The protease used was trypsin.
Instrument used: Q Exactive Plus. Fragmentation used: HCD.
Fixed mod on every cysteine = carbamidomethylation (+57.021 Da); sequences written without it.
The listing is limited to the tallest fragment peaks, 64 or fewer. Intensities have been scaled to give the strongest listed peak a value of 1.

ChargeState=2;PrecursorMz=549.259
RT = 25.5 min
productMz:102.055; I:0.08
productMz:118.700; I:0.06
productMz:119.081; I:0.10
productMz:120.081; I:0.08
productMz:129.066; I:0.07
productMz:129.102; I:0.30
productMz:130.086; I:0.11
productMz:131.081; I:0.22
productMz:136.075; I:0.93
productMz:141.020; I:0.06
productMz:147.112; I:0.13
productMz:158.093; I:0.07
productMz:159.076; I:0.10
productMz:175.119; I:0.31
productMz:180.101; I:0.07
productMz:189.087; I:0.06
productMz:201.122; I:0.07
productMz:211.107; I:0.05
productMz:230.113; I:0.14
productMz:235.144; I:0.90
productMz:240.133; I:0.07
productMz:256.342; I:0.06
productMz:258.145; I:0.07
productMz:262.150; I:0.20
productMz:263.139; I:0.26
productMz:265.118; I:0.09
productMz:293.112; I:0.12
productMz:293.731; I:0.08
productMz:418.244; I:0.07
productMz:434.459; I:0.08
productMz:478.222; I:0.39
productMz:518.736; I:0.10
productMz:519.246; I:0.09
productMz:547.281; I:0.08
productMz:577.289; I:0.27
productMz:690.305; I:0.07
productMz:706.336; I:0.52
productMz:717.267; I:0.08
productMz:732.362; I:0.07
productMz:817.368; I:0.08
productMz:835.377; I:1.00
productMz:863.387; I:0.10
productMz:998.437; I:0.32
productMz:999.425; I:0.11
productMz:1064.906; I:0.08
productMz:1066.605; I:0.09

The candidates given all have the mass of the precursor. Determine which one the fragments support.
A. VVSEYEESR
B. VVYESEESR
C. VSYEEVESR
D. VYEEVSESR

D, peptide VYEEVSESR. The number of matched b and y ions is 3 for A, 3 for B, 3 for C and 8 for D.

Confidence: 99%
Matched peaks: [(102.06, "imm. E"), (136.08, "imm. Y"), (158.09, "y1-NH3"), (175.12, "y1"), (235.14, "a2"), (262.15, "y2"), (263.14, "b2"), (265.12, "int(YE-CO)"), (293.11, "int(YE)"), (478.22, "y4"), (577.29, "y5"), (706.34, "y6"), (817.37, "y7-H2O"), (835.38, "y7"), (998.44, "y8")]